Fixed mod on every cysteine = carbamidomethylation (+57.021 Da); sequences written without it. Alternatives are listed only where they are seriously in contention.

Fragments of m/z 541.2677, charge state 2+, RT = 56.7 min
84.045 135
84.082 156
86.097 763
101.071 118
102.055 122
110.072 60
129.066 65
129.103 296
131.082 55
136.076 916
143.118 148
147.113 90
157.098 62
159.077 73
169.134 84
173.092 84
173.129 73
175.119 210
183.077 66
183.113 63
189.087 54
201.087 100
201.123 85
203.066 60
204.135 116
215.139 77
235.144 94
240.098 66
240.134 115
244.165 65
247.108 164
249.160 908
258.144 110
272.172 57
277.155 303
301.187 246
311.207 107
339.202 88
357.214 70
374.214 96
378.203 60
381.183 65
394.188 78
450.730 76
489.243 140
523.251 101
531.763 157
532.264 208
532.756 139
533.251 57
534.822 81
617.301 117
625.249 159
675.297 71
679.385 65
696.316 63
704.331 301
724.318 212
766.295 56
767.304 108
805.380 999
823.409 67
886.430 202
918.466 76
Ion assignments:
175.119 y1
374.214 y3
489.243 y4
617.301 y5
704.331 y6
805.380 y7
918.466 y8
277.155 b2
378.203 b3
394.188 y7-H2O^2+
450.730 y8-H2O^2+
249.160 a2
532.264 p-H2O^2+
532.756 p-NH3^2+
189.087 internal TS
215.139 internal LT
84.045 immonium Q-NH3
86.097 immonium L/I
101.071 immonium Q
136.076 immonium Y
Assignment: YLTSQDAQR
Certainty: almost certain
Modified residues: none
Precursor error: +0.8 ppm
Bonds covered: 7 of 8

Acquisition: The sample: organism: Synechococcus; treatment: cyanophage infection. Digestion enzyme: trypsin. Peptides were fragmented with HCD and the spectra were recorded on Q Exactive.